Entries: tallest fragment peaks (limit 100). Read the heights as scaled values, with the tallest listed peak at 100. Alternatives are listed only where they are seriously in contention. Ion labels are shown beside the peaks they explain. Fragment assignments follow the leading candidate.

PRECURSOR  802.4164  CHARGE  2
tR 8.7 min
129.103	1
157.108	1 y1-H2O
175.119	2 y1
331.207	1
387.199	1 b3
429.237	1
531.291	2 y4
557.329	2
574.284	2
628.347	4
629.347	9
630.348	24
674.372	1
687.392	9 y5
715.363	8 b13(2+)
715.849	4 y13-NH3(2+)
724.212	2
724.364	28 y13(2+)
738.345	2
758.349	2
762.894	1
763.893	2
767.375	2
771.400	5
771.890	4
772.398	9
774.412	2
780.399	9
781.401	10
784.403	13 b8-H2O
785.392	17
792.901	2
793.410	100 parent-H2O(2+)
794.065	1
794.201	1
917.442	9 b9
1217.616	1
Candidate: RTESLTGGDREVQR
Certainty: 90%
Elemental formula: C63H110N24O25; Calculated mass: 1602.8074 Da; Intensity explained: 61%; Cleavages seen: 5 of 13; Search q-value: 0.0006; Protein: Proteasome-activating nucleotidase (pan, Q6LWR0); Measured neutral mass: 1602.818 Da

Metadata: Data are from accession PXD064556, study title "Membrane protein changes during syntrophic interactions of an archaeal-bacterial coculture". Organisms in this study: Nitratidesulfovibrio vulgaris str. Hildenborough and Methanococcus maripaludis S2. Experimental condition: material: whole cells; medium: CCMA medium, anaerobic, 37 °C; time: stationary phase. The protease used was trypsin. The instrument was Orbitrap Exploris 480, and the fragmentation method was HCD.